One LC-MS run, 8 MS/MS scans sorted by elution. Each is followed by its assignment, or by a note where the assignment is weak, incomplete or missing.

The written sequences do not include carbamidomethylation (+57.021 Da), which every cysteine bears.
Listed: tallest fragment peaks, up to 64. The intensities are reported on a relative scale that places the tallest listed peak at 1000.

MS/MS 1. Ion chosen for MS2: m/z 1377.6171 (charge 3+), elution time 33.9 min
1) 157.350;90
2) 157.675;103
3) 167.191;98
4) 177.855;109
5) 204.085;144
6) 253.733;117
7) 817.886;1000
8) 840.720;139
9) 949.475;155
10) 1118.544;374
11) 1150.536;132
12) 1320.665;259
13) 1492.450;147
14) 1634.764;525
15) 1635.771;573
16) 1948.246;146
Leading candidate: LYYHVLGTDQSEDILCAEFPDEPKWM[Oxidation]GGAELSDDGR at M+1 (about even)
Neutral mass: 4129.829 Da (M+1 peak)
Interpreted peaks: 1634.764 -> b14; 817.886 -> b14^2; 1635.771 -> b14 iso1

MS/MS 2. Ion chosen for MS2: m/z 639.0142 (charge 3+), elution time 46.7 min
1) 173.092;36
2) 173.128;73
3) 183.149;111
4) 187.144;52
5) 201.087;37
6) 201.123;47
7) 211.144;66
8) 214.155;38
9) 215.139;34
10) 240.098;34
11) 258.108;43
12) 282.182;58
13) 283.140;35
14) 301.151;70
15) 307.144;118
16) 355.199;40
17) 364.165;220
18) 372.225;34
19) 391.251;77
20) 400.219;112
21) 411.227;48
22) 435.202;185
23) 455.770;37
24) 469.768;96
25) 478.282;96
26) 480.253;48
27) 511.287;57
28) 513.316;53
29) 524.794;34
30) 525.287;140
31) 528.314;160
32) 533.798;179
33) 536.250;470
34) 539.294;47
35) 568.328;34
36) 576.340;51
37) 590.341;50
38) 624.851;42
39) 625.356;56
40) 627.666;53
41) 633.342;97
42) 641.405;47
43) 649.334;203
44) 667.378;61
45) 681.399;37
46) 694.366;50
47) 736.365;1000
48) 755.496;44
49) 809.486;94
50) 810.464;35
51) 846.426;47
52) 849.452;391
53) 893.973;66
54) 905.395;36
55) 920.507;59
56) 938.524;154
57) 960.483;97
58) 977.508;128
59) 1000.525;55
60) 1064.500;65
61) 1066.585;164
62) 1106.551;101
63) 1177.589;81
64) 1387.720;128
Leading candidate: no confident match
Neutral mass: 1914.021 Da

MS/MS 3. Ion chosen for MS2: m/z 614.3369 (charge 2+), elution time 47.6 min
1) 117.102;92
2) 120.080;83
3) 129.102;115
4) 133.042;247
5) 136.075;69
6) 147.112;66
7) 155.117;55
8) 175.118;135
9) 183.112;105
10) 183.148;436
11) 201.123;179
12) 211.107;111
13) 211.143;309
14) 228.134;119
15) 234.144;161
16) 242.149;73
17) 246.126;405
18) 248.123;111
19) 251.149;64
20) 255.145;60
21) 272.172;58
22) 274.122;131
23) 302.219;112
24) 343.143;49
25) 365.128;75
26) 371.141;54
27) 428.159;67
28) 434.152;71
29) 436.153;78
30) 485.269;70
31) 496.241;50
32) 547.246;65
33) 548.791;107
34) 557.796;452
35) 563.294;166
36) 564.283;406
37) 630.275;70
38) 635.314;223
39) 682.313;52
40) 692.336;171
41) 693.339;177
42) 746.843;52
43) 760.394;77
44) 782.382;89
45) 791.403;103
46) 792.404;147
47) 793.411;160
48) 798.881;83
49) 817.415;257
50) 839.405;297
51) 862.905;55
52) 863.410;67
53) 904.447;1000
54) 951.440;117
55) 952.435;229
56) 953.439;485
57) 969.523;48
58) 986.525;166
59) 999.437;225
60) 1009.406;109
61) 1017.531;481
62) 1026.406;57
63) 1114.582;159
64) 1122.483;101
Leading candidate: IPLSGSNQE[Methyl]IR (more likely than not); or IPLSGSNQEIR[Methyl] (less likely)
The peaks do not settle the modification site.
Neutral mass: 1226.659 Da
Interpreted peaks for the leading candidate: 175.118 -> y1 +R; 760.394 -> y6; 817.415 -> y7 +G; 904.447 -> y8 +S; 1017.531 -> y9 +L; 1114.582 -> y10 +P; 557.796 -> y10^2; 211.143 -> b2 +IP; 548.791 -> y10-H2O^2; 183.148 -> a2

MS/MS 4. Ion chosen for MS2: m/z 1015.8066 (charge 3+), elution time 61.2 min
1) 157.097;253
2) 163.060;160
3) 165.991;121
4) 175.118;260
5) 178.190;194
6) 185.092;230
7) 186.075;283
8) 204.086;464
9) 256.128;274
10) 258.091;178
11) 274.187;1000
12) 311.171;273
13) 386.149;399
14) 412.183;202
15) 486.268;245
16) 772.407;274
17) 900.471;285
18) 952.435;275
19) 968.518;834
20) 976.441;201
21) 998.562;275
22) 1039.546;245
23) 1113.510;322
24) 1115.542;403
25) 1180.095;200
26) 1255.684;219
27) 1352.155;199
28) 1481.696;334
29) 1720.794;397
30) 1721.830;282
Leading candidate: SPASSPCQPIYECELASQAPEKQPDVR at M+1 (highly likely)
Calculated monoisotopic mass: 3043.4015 Da
Intensity explained: 49%
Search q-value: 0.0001
Neutral mass: 3044.398 Da (M+1 peak)
Interpreted peaks: 175.118 -> y1 +R; 274.187 -> y2 +V; 486.268 -> y4 +PD; 968.518 -> y8; 1039.546 -> y9 +A; 1115.542 -> y19^2; 185.092 -> b2 +SP; 256.128 -> b3 +A; 412.183 -> b5-H2O; 157.097 -> a2; 258.091 -> int. PC; 386.149 -> int. PCQ

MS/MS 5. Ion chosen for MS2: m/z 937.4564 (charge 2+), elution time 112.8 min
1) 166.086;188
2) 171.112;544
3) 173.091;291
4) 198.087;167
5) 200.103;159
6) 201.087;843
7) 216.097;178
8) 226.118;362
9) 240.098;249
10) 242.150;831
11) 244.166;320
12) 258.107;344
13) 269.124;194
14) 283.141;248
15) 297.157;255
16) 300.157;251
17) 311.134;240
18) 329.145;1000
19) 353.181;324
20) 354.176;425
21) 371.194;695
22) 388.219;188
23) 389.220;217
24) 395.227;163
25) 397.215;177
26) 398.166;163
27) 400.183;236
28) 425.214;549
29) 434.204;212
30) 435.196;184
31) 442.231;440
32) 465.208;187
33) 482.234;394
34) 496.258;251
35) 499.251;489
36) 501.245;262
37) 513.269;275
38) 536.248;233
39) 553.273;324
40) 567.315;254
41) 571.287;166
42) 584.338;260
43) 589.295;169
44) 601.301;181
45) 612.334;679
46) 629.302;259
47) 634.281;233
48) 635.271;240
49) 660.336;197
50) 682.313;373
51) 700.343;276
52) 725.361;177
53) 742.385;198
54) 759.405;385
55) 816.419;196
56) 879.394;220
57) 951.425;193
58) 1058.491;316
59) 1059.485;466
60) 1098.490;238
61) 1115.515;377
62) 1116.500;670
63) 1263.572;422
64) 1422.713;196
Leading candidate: AVAEQLFGPQAQAENT[Dehydrated]AF (more likely than not); or AVAEQLFGPQAQAE[Dehydrated]NTAF (less likely)
The peaks do not settle the modification site.
Neutral mass: 1872.898 Da
Interpreted peaks for the leading candidate: 166.086 -> y1 +F; 434.204 -> y4 +NT[Dehydrated]A; 634.281 -> y6 +AE; 1058.491 -> y10; 1115.515 -> y11 +G; 171.112 -> b2 +AV; 242.150 -> b3 +A; 371.194 -> b4 +E; 499.251 -> b5 +Q; 612.334 -> b6 +L; 759.405 -> b7 +F; 816.419 -> b8 +G; 1098.490 -> y11-NH3; 353.181 -> b4-H2O; 742.385 -> b7-NH3; 1422.713 -> b14-H2O; 584.338 -> a6; 269.124 -> int. NT[Dehydrated]A; 283.141 -> int. GPQ; 297.157 -> int. PQA; 300.157 -> int. VAE; 311.134 -> int. AEQ-H2O; 329.145 -> int. AEQ; 354.176 -> int. GPQA; 389.220 -> int. QLF; 398.166 -> int. AENT[Dehydrated]; 400.183 -> int. AQAE; 425.214 -> int. PQAQ; 442.231 -> int. AEQL

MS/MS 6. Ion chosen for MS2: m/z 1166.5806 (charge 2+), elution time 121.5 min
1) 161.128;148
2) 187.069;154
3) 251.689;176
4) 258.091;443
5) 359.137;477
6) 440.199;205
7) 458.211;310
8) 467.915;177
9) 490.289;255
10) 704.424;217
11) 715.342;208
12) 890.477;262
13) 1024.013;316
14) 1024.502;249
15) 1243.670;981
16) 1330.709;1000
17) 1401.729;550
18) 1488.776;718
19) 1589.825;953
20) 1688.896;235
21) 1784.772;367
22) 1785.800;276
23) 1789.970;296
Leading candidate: GEVPCTVTSASPLEEATLSE[Methyl]LK (more likely than not); or GEVPCTVTSASPLEEATLSELK[Methyl] (less likely)
The peaks do not settle the modification site.
Neutral mass: 2331.147 Da
Interpreted peaks for the leading candidate: 490.289 -> y4; 704.424 -> y6 +TL; 1243.670 -> y11; 1330.709 -> y12 +S; 1401.729 -> y13 +A; 1488.776 -> y14 +S; 1589.825 -> y15 +T; 1688.896 -> y16 +V; 1789.970 -> y17 +T; 1024.013 -> y19^2 +PC; 187.069 -> b2 +GE; 258.091 -> int. PC; 359.137 -> int. PCT

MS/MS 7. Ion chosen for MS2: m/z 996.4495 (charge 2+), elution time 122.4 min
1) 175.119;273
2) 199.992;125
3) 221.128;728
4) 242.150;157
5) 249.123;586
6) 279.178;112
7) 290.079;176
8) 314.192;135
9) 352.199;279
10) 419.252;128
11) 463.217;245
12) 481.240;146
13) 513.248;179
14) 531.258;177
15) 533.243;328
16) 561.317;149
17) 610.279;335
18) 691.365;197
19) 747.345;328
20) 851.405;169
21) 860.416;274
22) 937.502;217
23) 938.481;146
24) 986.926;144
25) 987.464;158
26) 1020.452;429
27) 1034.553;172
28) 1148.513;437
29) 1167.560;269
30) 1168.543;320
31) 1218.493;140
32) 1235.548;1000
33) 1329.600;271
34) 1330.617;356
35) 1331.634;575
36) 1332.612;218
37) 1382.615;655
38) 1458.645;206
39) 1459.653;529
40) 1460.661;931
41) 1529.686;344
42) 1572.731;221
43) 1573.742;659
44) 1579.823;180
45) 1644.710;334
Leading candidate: TFVDFFSQCLHEE[Methyl]YR (more likely than not); or TFVDFFSQCLHEEYR[Methyl] (less likely)
The peaks do not settle the modification site.
Neutral mass: 1990.884 Da
Interpreted peaks for the leading candidate: 175.119 -> y1 +R; 481.240 -> y3 +E[Methyl]Y; 747.345 -> y5 +HE; 860.416 -> y6 +L; 1020.452 -> y7 +C; 1148.513 -> y8 +Q; 1235.548 -> y9 +S; 1529.686 -> y11 +FF; 1644.710 -> y12 +D; 249.123 -> b2 +TF; 463.217 -> b4 +VD; 610.279 -> b5 +F; 1382.615 -> b11; 221.128 -> a2

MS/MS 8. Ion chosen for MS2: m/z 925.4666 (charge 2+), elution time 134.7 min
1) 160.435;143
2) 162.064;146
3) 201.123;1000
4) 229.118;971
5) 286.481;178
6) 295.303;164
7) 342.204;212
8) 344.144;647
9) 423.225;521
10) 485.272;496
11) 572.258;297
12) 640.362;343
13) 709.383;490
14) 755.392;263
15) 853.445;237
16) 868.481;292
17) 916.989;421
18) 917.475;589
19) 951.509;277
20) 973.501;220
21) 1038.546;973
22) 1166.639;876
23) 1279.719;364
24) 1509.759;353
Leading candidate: LDLENAVLMQELMAMK at M+1 (less likely)
Neutral mass: 1848.919 Da (M+1 peak)
Interpreted peaks: 229.118 -> b2 +LD; 342.204 -> b3 +L; 755.392 -> b7; 868.481 -> b8 +L; 201.123 -> a2

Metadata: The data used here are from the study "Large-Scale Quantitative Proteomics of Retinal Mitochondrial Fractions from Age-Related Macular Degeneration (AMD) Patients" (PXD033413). In terms of species, the sample is from Homo sapiens. The sample: material: retinal pigment epithelium, organelle-enriched fraction; clinical group: early AMD (Minnesota Grading System stage 2). Proteins were cut into peptides with trypsin. The experiment used Orbitrap Fusion Lumos as its mass spectrometer.